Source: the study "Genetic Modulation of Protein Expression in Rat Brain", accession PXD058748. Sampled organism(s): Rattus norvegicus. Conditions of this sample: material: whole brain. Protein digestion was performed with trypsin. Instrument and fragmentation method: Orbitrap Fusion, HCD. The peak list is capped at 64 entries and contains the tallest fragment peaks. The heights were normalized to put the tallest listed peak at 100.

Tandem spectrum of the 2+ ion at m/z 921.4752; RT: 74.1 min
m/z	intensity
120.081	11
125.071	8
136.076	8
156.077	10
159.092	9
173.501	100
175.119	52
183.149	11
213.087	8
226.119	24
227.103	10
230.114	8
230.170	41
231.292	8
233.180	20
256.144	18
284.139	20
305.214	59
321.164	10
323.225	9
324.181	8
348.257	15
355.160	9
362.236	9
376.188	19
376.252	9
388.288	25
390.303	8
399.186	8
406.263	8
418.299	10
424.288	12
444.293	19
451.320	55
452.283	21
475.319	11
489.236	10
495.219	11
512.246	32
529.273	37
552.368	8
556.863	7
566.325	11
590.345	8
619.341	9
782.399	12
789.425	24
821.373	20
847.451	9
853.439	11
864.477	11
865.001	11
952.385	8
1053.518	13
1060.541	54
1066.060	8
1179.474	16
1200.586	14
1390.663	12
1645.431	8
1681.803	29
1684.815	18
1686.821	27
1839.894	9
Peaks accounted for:
175.119,y1 +R
529.273,y4 +PQE
789.425,y6 +FI
1060.541,y9 +AAE
1390.663,y12 +NTD
452.283,b1 +[+304.2071]-F
566.325,b2 +N
782.399,b4 +TD
853.439,b5 +A
1053.518,b7 +AE
1200.586,b8 +F
512.246,y4-NH3
424.288,a1
355.160,PQE internal
120.081,imm(F)
305.214,tag ion
Match: [+304.2071]-FNTDAAEFIPQER
Estimated confidence: almost certain, 99%
Chemical formula: C76[13C]7H125N19[15N]2O26
Theoretical neutral mass: 1840.9280 Da
Intensity explained: 34%
Cleavages seen: 8 of 12
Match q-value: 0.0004
From protein: Nuclear transcription factor, X-box binding 1 (Nfx1, A0ABK0M1C8)
Position in protein: 13-25
Protein's organism: Rattus norvegicus